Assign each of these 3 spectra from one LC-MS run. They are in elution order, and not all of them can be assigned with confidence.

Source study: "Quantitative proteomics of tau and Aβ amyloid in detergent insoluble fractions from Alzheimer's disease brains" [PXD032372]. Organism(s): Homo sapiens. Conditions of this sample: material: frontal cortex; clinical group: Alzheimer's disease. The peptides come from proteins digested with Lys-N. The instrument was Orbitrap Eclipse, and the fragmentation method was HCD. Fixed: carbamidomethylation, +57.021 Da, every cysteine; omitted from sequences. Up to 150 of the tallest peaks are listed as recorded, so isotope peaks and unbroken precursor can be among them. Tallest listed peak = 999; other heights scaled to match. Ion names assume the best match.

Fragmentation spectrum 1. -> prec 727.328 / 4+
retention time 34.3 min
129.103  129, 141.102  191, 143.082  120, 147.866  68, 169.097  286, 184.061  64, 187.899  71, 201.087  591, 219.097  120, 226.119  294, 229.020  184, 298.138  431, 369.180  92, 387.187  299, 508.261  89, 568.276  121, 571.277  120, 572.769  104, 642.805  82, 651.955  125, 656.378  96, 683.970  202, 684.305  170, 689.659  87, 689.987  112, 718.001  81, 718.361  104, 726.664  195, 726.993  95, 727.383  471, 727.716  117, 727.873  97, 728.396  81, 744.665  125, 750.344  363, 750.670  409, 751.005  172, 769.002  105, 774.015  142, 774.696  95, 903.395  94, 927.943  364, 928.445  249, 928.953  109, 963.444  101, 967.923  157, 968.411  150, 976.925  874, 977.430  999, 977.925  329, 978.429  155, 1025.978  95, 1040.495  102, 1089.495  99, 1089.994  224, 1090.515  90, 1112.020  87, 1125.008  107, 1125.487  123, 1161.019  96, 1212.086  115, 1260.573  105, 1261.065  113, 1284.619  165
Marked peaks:
ion	m/z
b2 2+	129.103
int(PA-CO)	141.102
int(AA)	143.082
int(PA)	169.097
y2-H2O	201.087
y2	219.097
int(PQ)	226.119
int(AEP)	298.138
y4-H2O	369.180
y4	387.187
b10 2+	508.261
int(PQAAAE)	568.276
int(PKESE)	571.277
b11 2+	572.769
b13-H3PO4 2+	642.805
b7	656.378
b19 3+	683.970
b19 3+ isotope	684.305
b21 3+	750.344
b22 3+	774.015
b17-H2O 2+	903.395
b18-H3PO4 2+	927.943
b18-H3PO4 2+ isotope	928.445
b18-H3PO4 2+ 2nd isotope	928.953
b18-H2O 2+	967.923
b18-NH3 2+	968.411
b18 2+	976.925
b18 2+ isotope	977.430
b18 2+ 2nd isotope	977.925
b18 2+ 3rd isotope	978.429
b20-H3PO4 2+	1040.495
b20 2+	1089.495
b20 2+ isotope	1089.994
b21 2+	1125.008
b24 2+	1260.573
b24 2+ isotope	1261.065
b13-H3PO4	1284.619
ID: KKAEGAATEEEGT(+79.97)PKESEPQAAAEPAEA
Assignment confidence: fair
Competing matches: KKAEGAAT(+79.97)EEEGTPKESEPQAAAEPAEA (speculative)
Positional isomers that this scan does not fully resolve.
Observed mass: 2905.283 Da

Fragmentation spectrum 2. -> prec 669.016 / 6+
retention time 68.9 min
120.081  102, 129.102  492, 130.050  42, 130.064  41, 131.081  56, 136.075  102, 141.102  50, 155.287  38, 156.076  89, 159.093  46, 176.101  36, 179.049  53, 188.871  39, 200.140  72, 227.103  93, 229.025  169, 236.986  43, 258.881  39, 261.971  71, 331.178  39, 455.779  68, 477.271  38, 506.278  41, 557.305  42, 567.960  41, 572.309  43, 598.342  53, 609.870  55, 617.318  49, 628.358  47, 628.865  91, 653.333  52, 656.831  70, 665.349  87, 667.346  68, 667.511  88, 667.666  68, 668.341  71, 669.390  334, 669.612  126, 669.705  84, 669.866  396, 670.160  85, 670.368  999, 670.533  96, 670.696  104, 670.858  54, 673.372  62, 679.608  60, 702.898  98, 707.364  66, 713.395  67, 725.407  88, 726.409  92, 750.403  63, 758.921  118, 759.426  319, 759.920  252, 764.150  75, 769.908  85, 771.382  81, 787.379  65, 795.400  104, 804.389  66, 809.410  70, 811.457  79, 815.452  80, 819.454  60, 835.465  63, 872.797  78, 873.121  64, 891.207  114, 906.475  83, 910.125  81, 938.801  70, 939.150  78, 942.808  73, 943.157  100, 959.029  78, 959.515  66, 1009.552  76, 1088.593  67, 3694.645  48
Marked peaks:
ion	m/z
imm. F	120.081
b2 2+	129.102
y1-NH3	130.050
b8 2+	477.271
y12 3+	506.278
y10 2+	628.358
b6	725.407
y12-NH3 2+	750.403
y12 2+	758.921
y21 3+	809.410
y13 2+	815.452
ID: KKIEPELDGSAQVTSHDASTN(+0.98)GLINFIKQQREARVQ
Assignment confidence: tentative
Competing matches: none
Observed mass: 4008.052 Da

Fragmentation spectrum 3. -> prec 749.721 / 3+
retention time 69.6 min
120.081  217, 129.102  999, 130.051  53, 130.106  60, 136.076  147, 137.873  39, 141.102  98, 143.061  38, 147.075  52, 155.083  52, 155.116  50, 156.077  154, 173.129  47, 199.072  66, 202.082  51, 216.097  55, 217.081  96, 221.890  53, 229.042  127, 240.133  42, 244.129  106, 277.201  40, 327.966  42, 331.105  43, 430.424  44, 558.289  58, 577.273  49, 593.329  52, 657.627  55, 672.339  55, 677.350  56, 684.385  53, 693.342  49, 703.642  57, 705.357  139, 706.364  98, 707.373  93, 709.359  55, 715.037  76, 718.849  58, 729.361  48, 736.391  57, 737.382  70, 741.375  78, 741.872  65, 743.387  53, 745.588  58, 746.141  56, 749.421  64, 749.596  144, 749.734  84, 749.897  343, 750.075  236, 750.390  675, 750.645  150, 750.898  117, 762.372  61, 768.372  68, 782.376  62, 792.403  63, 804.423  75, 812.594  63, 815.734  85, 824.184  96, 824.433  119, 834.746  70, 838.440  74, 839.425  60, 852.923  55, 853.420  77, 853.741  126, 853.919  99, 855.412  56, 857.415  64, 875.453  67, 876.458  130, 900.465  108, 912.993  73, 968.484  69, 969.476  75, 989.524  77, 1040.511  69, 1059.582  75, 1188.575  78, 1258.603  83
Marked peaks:
ion	m/z
imm. F	120.081
imm. Y	136.076
y2-H2O	202.082
b5	558.289
y13-H2O 2+	677.350
b6	705.357
b6 isotope	706.364
p-H2O 3+	743.387
b7	804.423
b8	875.453
b8 isotope	876.458
y8	900.465
b10	1059.582
y12	1258.603
ID: KTVDNFVALATGEKGFGYKNS with an M+1 precursor
Assignment confidence: good
Competing matches: none
Mods: none; Explained intensity: 16%; Source protein: Peptidyl-prolyl cis-trans isomerase B (PPIB, P23284); Observed mass: 2246.141 Da (M+1 peak); Order taken from the database: K1-N5, T11-E13, K14-S21